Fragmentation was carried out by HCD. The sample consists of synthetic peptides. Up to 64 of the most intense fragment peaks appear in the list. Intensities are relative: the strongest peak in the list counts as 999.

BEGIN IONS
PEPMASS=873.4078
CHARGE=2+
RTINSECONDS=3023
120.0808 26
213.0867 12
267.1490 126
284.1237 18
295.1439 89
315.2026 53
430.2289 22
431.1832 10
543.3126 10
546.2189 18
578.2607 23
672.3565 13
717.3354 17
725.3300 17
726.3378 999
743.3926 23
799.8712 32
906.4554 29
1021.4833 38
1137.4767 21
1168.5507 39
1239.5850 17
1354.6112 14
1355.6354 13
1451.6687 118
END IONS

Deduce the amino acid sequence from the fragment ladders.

With m/z 873.4078 and charge 2+, the precursor has a neutral mass of 1744.801 Da.

From a start of water plus a proton (19.018), the y ions read from the C-terminal end:
y ion 315.2026: +296.1848 = a gap, not read here
y ion 430.2289: +115.0263 = D
y ion 543.3126: +113.0837 = L/I
y ion 672.3565: +129.0439 = E
y ion 743.3926: +71.0361 = A
y ion 906.4554: +163.0628 = Y
y ion 1021.4833: +115.0279 = D
y ion 1168.5507: +147.0674 = F
y ion 1239.5850: +71.0343 = A
y ion 1354.6112: +115.0262 = D
y ion 1451.6687: +97.0575 = P
Mass difference, last y ion to MH+: 294.14 = a mass that would fit F + F

b-ion series, N-terminus onward, starting at 1.007 (a proton):
b2 295.1439: +294.1366 = a mass that would fit F + F
b ion 578.2607: +283.1168 = possibly P + W
b ion 725.3300: +147.0693 = F

From these steps alone: <294.1366>PDAFDYAELD<296.1848>. Mass does not tell L from I, so L stands for either.

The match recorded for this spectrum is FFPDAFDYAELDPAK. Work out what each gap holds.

Gap 294.1366 -> FF (294.137)
Gap 296.1848 -> PAK (296.185)
Calculated mass 1744.798 Da; observed 1744.801 Da.

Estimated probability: 0.99
Peak assignments:
315.2026: y3
430.2289: y4
543.3126: y5
672.3565: y6
743.3926: y7
906.4554: y8
1021.4833: y9
1168.5507: y10
1239.5850: y11
1354.6112: y12
1451.6687: y13
726.3378: y13^2
799.8712: y14^2
295.1439: b2
578.2607: b5
725.3300: b6
717.3354: y13-H2O^2
267.1490: a2
213.0867: internal PD
284.1237: internal PDA
546.2189: internal PDAFD
120.0808: imm. F